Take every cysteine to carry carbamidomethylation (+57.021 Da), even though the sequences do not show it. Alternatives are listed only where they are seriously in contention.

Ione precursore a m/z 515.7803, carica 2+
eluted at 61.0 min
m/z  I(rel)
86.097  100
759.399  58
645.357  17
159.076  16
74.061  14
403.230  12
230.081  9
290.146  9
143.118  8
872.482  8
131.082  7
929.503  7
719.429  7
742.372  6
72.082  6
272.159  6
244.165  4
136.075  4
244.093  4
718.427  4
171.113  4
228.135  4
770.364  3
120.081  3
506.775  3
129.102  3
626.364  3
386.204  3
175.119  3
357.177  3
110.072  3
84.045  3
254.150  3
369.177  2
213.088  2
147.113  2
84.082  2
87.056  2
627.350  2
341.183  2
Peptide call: TGINELLRD
Match confidence: 0.99
Elemental formula: C43H75N13O16 | Monoisotopic mass: 1029.5455 Da | Explained intensity: 84% | Bond coverage: 6 of 8 | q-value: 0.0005 | Precursor neutral mass: 1029.546 Da
Annotated peaks: 74.061 [a1], 84.045 [E-H2O immonium], 86.097 [L/I immonium], 87.056 [N immonium], 131.082 [a2], 143.118 [int(GI-CO)], 159.076 [b2], 171.113 [int(GI)], 228.135 [int(IN)], 244.093 [int(NE)], 244.165 [a3], 254.150 [b3-H2O], 272.159 [b3], 290.146 [y2], 357.177 [int(INE)], 369.177 [b4-NH3], 386.204 [b4], 403.230 [y3], 506.775 [precursor-H2O++], 627.350 [y5-H2O], 645.357 [y5], 742.372 [y6-NH3], 759.399 [y6], 872.482 [y7], 929.503 [y8]

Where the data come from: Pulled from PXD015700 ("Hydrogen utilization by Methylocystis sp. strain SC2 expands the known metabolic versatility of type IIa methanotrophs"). Sample organism: Methylocystis hydrogenophila. Recorded for this sample: strain: SC2; material: cells. Enzyme: trypsin. Spectra were acquired on Q Exactive.